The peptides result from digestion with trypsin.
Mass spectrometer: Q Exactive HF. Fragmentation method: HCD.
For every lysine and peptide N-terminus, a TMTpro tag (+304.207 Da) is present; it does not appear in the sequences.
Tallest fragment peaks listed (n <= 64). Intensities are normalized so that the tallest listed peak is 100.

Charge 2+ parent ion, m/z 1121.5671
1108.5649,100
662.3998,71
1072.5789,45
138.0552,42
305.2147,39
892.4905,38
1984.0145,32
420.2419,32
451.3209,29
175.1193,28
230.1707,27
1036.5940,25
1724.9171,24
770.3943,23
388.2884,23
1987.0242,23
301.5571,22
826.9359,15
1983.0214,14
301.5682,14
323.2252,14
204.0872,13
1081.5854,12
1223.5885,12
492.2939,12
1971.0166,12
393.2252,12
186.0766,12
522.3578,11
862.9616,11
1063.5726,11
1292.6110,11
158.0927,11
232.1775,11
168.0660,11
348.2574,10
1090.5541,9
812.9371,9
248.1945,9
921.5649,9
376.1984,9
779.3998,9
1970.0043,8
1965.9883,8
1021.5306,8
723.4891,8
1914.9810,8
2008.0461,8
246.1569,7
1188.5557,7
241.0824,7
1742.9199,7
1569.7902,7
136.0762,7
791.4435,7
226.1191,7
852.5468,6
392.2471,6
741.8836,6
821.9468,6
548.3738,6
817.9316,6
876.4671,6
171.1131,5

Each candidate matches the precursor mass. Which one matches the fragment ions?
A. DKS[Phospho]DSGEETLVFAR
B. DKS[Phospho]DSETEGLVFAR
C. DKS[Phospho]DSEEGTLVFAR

B
The number of matched b and y ions is 9 for A, 12 for B and 10 for C.

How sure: confident, 99%
Ion assignments:
ion	m/z
y10	1108.5649
y6	662.3998
precursor-98^2	1072.5789
intact tag	305.2147
y8	892.4905
b1	420.2419
y1	175.1193
b4-98	1036.5940
y13-98	1724.9171
b9-98^2	770.3943
b10-98^2	826.9359
y11	1223.5885
y4	492.2939
y3	393.2252
y13-98^2	862.9616
y12-98	1292.6110
y1-17	158.0927
y10-18	1090.5541
b3-98	921.5649
y3-17	376.1984
y9	1021.5306
y2	246.1569
y7	791.4435
b2	852.5468
a1	392.2471
b8-98^2	741.8836
b11-98^2	876.4671
int GL	171.1131